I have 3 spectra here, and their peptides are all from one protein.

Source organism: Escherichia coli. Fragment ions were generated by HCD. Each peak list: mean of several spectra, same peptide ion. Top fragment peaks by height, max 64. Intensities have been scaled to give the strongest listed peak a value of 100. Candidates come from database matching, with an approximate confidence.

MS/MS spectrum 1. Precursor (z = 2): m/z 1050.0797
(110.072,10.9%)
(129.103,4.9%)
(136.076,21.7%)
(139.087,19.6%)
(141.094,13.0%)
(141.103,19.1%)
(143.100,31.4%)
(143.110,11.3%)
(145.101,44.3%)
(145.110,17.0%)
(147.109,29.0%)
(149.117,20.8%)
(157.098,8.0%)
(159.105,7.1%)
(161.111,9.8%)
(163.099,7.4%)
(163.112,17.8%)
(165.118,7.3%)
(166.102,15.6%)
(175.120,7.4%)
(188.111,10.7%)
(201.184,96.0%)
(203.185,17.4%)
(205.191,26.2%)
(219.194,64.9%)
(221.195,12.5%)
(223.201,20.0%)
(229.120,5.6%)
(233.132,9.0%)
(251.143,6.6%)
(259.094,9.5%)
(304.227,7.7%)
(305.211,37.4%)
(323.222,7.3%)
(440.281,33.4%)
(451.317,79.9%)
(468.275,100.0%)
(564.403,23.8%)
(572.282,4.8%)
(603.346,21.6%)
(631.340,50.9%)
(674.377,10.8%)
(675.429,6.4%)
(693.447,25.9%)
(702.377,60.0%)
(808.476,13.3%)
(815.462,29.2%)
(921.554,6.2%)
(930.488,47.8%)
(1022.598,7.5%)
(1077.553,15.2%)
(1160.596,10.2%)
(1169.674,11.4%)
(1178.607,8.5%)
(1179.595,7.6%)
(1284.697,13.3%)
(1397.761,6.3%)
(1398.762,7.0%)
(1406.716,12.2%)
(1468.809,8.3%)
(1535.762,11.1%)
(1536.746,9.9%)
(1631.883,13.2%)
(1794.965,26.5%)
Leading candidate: (+304.21)-YYAIDFTLDEIK(+304.21) 0.99
Peak labels: {"immonium Y": 136.08, "internal ID": 229.12, "whole tag": 305.21, "a(1)": 440.28, "y(1)": 451.32, "b(1)": 468.28, "y(2)": 564.40, "a(2)": 603.35, "b(2)": 631.34, "a(3)": 674.38, "y(3)-H2O": 675.43, "y(3)": 693.45, "b(3)": 702.38, "y(4)": 808.48, "b(4)": 815.46, "y(5)": 921.55, "b(5)": 930.49, "y(6)": 1022.60, "b(6)": 1077.55, "b(7)-H2O": 1160.60, "y(7)": 1169.67, "b(7)": 1178.61, "b(7) isotope": 1179.60, "y(8)": 1284.70, "b(9)": 1406.72, "y(10)": 1468.81, "b(10)": 1535.76, "b(10) isotope": 1536.75, "y(11)": 1631.88}

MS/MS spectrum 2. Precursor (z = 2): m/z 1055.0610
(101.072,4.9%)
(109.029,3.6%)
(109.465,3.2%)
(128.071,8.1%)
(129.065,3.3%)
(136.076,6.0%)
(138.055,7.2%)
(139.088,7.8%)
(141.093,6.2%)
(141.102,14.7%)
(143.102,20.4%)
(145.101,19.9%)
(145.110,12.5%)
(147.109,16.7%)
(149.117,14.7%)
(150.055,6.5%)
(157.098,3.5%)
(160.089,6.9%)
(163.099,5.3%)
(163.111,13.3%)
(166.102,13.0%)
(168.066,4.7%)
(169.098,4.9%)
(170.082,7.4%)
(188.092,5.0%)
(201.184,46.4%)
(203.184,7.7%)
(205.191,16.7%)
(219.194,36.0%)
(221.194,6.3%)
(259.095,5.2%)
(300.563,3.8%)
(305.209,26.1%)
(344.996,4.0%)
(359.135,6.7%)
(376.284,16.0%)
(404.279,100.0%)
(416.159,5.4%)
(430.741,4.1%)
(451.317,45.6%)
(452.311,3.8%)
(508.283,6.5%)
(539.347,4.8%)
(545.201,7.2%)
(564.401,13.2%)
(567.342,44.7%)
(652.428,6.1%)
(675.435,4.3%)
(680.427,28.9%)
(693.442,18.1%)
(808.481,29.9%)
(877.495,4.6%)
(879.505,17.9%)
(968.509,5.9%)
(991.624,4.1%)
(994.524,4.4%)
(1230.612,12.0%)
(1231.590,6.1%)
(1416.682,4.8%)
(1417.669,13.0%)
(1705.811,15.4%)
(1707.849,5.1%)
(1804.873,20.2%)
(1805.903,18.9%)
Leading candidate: (+304.21)-VYLQC(+57.02)FDADELK(+304.21) 0.99
Peak labels: {"immonium Q": 101.07, "immonium Y": 136.08, "whole tag": 305.21, "a(1)": 376.28, "b(1)": 404.28, "y(1)": 451.32, "a(2)": 539.35, "y(2)": 564.40, "b(2)": 567.34, "a(3)": 652.43, "y(3)-H2O": 675.44, "b(3)": 680.43, "y(3)": 693.44, "b(4)": 808.48, "y(5)": 879.51, "b(5)": 968.51, "y(6)": 994.52, "b(7)": 1230.61, "b(9)": 1416.68, "y(11)": 1705.81}

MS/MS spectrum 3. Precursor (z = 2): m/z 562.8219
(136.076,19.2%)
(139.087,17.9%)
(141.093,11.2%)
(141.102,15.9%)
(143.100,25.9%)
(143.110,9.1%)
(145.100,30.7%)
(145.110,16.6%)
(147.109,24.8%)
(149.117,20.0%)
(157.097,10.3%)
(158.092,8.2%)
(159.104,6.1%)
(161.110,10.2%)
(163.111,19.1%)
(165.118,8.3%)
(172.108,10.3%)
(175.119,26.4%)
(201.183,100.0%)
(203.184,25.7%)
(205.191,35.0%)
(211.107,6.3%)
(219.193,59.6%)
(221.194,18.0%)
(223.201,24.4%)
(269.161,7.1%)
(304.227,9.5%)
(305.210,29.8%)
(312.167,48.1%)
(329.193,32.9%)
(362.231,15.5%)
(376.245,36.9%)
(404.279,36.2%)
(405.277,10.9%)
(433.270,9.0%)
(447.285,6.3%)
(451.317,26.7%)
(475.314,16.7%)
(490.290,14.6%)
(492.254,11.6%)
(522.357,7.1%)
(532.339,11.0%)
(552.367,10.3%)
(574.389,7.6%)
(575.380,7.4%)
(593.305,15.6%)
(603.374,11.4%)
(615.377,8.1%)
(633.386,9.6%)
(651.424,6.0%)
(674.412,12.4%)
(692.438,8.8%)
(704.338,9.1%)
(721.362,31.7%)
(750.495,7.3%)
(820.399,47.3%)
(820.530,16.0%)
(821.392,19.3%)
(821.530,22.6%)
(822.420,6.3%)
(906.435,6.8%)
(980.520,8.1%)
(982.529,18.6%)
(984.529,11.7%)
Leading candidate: (+304.21)-VQTYPGR 0.99
Peak labels: {"immonium Y": 136.08, "y(1)-NH3": 158.09, "y(1)": 175.12, "whole tag": 305.21, "y(3)-NH3": 312.17, "y(3)": 329.19, "b(1)": 404.28, "b(1) isotope": 405.28, "y(4)": 492.25, "b(2)": 532.34, "y(5)": 593.31, "b(3)-H2O": 615.38, "b(3)": 633.39, "y(6)-NH3": 704.34, "y(6)": 721.36}

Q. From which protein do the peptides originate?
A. Glycerophosphodiester phosphodiesterase, periplasmic (glpQ, P09394).

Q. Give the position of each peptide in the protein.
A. YYAIDFTLDEIK (102-113), VQTYPGR (129-135), VYLQCFDADELK (205-216).

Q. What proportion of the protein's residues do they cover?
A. They cover 31 of 358 residues (9%).